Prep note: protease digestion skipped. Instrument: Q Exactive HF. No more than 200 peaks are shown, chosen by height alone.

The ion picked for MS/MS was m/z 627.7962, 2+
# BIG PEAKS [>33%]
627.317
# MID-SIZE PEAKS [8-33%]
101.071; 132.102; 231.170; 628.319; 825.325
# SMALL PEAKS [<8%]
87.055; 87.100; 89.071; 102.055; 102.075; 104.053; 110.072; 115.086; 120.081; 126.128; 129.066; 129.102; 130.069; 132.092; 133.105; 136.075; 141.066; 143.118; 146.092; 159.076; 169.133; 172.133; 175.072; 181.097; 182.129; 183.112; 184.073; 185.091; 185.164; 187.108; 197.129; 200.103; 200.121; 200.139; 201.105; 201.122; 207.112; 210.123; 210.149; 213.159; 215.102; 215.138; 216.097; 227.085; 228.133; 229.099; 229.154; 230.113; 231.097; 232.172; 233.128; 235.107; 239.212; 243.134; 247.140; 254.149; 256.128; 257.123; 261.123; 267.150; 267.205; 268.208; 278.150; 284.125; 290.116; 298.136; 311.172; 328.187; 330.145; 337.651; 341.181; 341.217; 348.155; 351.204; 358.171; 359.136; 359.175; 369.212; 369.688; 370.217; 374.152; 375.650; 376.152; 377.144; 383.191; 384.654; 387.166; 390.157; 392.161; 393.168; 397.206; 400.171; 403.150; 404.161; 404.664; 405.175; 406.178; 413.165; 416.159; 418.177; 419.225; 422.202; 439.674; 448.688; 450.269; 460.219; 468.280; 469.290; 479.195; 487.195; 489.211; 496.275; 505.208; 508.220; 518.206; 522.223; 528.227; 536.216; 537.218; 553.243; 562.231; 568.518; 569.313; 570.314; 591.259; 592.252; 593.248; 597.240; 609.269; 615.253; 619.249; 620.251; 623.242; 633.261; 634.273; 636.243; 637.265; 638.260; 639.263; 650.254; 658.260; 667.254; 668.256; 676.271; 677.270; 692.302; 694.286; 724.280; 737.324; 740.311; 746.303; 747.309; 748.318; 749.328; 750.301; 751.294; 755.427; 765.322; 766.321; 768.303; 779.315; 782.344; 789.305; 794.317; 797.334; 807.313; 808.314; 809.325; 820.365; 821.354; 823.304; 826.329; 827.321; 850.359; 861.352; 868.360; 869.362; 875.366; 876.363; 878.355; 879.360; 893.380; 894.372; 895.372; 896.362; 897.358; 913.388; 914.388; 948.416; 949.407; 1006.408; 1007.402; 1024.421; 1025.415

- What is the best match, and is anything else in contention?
  - MPYSGMTGAQVI, 0.98

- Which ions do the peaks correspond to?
  - 101.071: imm Q
- 102.075: imm Q M+1
- 104.053: imm M
- 132.102: y1
- 133.105: y1 M+1
- 136.075: imm Y
- 213.159: y2-H2O
- 229.099: b2
- 230.113: internal-TGA
- 231.170: y2
- 232.172: y2 M+1
- 257.123: internal-GAQ
- 290.116: internal-GMT
- 330.145: internal-PYS-H2O
- 341.217: y3-H2O
- 348.155: internal-PYS
- 358.171: internal-TGAQ
- 359.175: internal-TGAQ M+1
- 374.152: b3-H2O
- 392.161: b3
- 393.168: b3 M+1
- 405.175: internal-PYSG
- 406.178: internal-PYSG M+1
- 479.195: b4
- 508.220: a5
- 518.206: b5-H2O
- 536.216: b5
- 537.218: b5 M+1
- 637.265: internal-PYSGMT
- 639.263: a6
- 667.254: b6
- 668.256: b6 M+1
- 740.311: a7
- 768.303: b7
- 797.334: a8
- 807.313: b8-H2O
- 808.314: b8-H2O M+1
- 825.325: b8
- 826.329: b8 M+1
- 878.355: b9-H2O
- 879.360: b9-H2O M+1
- 896.362: b9
- 897.358: b9 M+1
- 1006.408: b10-H2O
- 1007.402: b10-H2O M+1
- 1024.421: b10

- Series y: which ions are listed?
  y1 and y2.

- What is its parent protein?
  Tyrosine-protein kinase FRK (FRK, P42685), residues 432 to 443.

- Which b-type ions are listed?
  b2, b3, b4, b5, b6, b7, b8, b9 and b10.

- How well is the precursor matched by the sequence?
  That is an error of -0.5 ppm, since the calculated m/z is 627.7965.